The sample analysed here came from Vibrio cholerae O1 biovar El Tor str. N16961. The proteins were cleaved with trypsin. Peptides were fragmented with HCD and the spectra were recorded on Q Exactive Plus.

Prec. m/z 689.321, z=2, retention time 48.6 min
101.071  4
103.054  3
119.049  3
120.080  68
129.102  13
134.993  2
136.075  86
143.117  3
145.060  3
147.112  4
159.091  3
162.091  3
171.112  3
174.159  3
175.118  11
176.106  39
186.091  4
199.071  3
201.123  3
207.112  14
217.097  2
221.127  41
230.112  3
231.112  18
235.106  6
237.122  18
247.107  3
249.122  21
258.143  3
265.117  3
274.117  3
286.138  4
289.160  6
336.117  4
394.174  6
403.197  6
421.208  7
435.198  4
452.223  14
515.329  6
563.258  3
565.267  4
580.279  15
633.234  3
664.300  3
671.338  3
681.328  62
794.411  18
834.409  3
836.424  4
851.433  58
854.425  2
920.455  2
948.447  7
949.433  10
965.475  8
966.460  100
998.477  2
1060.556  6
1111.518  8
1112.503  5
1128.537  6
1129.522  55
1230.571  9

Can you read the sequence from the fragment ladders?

The precursor is at m/z 689.321, its charge is 2+, and its neutral mass is 1376.627 Da.

Reading from the C-terminal end, the y series starts at water plus a proton (19.018):
y1 175.118: +156.100 = R
y2 289.160: +114.042 = N
y3 452.223: +163.063 = Y
y4 580.279: +128.056 = Q
y5 681.328: +101.049 = T
y6 794.411: +113.083 = L/I
y7 851.433: +57.022 = G
y8 966.460: +115.027 = perhaps D
y9 1129.522: +163.062 = Y
y10 1230.571: +101.049 = T
Last y -> MH+ (whole peptide): 147.06 = F

Result: FTY[115.027]GLTQYNR, incomplete where a mass is shown. Read L as L or I.

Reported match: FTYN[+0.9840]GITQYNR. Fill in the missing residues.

115.027: N[+0.9840], 115.027 by calculation
Its calculated mass is 1376.636 Da, and the precursor gives 1376.627.

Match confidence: 99%
Peak assignments: 101.071 = imm. Q | 120.080 = imm. F | 136.075 = imm. Y | 143.117 = internal GI-CO | 171.112 = internal GI | 175.118 = y1 | 221.127 = a2 | 230.112 = internal TQ | 231.112 = b2-H2O | 237.122 = internal TY-CO | 247.107 = internal TY-H2O | 249.122 = b2 | 265.117 = internal TY | 286.138 = internal N[+0.9840]GI | 289.160 = y2 | 336.117 = internal YN[+0.9840]G | 394.174 = b3-H2O | 435.198 = y3-NH3 | 452.223 = y3 | 563.258 = y4-NH3 | 565.267 = y9++ | 580.279 = y4 | 664.300 = y5-NH3 | 681.328 = y5 | 794.411 = y6 | 834.409 = y7-NH3 | 851.433 = y7 | 948.447 = y8-H2O | 949.433 = y8-NH3 | 966.460 = y8 | 1111.518 = y9-H2O | 1112.503 = y9-NH3 | 1129.522 = y9 | 1230.571 = y10